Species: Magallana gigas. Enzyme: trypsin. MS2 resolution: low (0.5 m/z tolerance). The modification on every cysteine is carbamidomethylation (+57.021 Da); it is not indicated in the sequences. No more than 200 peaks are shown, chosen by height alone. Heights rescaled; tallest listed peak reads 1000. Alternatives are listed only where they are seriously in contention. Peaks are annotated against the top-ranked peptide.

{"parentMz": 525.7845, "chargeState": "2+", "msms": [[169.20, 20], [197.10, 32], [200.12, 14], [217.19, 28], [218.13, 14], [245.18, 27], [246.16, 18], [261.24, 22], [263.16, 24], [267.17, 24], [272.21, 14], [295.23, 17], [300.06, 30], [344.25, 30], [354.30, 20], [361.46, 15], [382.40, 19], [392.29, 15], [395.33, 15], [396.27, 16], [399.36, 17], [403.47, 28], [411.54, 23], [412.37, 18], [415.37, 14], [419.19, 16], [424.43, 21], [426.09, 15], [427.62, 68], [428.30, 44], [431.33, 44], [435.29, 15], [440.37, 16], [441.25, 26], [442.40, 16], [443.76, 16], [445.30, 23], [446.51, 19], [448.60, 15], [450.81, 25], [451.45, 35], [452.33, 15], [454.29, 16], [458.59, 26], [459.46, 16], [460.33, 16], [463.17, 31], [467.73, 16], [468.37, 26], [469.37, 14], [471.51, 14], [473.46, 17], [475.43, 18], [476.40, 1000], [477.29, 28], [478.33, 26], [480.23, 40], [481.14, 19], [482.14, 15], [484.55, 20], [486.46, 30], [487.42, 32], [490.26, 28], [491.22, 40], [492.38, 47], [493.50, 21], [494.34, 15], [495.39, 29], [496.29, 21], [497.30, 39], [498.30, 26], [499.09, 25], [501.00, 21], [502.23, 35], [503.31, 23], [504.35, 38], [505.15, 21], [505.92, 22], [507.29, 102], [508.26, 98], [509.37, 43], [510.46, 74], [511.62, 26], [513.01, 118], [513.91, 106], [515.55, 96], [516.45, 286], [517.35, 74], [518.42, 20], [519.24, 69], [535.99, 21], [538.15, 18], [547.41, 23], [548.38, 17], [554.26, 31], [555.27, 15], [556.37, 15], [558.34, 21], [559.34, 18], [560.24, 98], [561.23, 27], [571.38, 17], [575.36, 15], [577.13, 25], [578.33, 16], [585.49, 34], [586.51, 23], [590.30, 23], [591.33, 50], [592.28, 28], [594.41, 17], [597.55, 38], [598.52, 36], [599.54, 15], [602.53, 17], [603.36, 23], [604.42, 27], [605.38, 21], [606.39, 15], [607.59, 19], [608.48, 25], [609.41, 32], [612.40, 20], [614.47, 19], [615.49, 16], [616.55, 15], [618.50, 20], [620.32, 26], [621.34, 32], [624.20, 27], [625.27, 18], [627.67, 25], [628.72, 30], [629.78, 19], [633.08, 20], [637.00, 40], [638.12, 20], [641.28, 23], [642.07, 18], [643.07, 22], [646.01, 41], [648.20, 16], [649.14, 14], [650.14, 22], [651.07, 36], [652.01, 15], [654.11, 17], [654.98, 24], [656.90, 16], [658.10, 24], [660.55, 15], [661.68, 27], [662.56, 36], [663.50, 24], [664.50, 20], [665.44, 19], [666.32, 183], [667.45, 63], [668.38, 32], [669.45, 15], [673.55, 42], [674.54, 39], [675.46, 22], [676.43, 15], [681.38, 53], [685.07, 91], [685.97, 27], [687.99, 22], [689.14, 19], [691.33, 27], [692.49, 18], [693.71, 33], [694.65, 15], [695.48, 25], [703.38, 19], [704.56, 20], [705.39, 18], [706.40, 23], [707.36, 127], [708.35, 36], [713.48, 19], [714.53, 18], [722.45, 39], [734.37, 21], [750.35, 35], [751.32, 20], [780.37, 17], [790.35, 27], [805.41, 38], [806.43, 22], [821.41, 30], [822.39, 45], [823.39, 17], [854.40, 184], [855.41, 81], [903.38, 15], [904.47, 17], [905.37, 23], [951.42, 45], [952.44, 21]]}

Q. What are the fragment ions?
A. y5 = 560.24 | y6 = 707.36 | y7 = 854.40 | y8 = 951.42 | y8^2 = 476.40 | b2 = 197.10 | b3 = 344.25 | b4 = 491.22 | b5 = 620.32 | b6 = 691.33 | b7 = 790.35 | y5 isotope = 561.23 | y6 isotope = 708.35 | y7 isotope = 855.41 | y8 isotope = 952.44

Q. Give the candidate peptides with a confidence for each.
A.
1. VPFFEAVNK (confidence 99%)